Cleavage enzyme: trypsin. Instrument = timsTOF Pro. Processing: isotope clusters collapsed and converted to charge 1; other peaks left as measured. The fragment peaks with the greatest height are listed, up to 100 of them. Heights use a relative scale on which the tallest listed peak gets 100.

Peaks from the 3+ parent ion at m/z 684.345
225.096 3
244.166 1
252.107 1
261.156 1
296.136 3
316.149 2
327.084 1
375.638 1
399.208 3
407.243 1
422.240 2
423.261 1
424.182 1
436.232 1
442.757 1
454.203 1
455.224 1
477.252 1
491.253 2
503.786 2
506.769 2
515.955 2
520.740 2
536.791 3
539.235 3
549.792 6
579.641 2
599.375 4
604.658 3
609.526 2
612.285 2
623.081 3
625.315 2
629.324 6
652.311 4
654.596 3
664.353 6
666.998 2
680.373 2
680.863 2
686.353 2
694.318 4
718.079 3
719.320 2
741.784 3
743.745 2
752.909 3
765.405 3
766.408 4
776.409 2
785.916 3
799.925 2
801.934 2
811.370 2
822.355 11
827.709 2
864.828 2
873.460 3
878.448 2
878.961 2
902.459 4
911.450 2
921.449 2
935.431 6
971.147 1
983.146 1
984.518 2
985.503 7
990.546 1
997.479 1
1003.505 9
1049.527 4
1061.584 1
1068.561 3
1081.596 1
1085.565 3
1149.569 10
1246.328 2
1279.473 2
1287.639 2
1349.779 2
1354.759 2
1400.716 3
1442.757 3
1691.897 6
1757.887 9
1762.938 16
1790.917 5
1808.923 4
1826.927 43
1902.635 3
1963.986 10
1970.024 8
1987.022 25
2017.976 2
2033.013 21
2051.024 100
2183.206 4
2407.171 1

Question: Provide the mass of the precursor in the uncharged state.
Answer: 2050.013 Da [(m/z − 1.00728) × 3].

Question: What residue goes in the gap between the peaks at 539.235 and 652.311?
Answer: The gap is 113.076, which matches leucine or isoleucine (L/I), residue mass 113.084.

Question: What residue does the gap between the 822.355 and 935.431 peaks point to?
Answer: Gap: 113.076 | Match: leucine or isoleucine (L/I) | Residue mass: 113.084

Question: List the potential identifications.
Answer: SHAWGILHTLLEM(ox)FSHR 99%

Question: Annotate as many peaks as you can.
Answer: 225.096 [b2] | 296.136 [b3] | 399.208 [y3] | 539.235 [b5] | 549.792 [b10-18^2] | 652.311 [b6] | 765.405 [b7] | 776.409 [y13-18^2] | 822.355 [y6] | 878.448 [y14^2] | 902.459 [b8] | 935.431 [y7] | 984.518 [y8-64] | 985.503 [b9-18] | 1003.505 [b9] | 1085.565 [y9-64] | 1149.569 [y9] | 1691.897 [y14-64] | 1762.938 [y15-64] | 1808.923 [y15-18] | 1826.927 [y15] | 1963.986 [y16] | 2051.024 [parent]

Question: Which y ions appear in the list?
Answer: y3, y6, y7, y9, y14, y15 and y16.

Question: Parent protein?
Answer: Mediator of RNA polymerase II transcription subunit 23 (Med23, Q80YQ2), residues 595 to 611.

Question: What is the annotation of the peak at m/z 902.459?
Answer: The ion b8 gives the peak at m/z 902.459; it corresponds to the first 8 residues (SHAWGILH), charge 1+.

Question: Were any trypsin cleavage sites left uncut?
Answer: No, none.